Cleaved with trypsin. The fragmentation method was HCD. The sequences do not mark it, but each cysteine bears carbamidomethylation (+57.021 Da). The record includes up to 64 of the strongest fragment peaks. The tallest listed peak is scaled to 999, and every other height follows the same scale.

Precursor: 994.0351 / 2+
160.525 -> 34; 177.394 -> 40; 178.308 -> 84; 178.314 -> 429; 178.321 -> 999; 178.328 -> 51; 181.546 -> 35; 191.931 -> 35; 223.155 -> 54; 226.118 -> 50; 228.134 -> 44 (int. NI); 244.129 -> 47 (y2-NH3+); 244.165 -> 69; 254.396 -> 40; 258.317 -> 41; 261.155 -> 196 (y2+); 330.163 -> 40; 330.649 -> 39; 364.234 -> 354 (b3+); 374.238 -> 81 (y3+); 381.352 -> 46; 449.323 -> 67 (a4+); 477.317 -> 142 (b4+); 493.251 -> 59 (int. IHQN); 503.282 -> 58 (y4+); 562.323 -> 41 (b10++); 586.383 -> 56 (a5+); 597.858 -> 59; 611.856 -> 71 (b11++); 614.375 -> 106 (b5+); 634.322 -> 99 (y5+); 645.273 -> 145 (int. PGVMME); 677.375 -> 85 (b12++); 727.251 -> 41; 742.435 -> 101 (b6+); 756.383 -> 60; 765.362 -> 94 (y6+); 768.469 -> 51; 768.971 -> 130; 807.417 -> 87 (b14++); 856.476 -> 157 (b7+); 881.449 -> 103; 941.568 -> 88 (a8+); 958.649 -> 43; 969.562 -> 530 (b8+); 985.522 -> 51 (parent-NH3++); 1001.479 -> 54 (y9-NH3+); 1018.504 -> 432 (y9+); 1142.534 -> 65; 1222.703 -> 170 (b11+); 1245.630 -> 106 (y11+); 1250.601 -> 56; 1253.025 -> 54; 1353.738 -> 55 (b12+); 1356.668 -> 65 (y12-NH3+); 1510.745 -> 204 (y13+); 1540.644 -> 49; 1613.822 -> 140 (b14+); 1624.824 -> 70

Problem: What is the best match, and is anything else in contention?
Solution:
#1 LLHIHQNIPGVMMEINK	high

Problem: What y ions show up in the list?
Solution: y2, y3, y4, y5, y6, y9, y11 and y13.

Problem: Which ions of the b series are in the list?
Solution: b3, b4, b5, b6, b7, b8, b10, b11, b12 and b14.

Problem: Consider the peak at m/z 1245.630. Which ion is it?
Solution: That's y11+ at m/z 1245.630, in other words the last 11 residues (NIPGVMMEINK), charge 1+.

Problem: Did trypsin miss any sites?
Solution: It has none.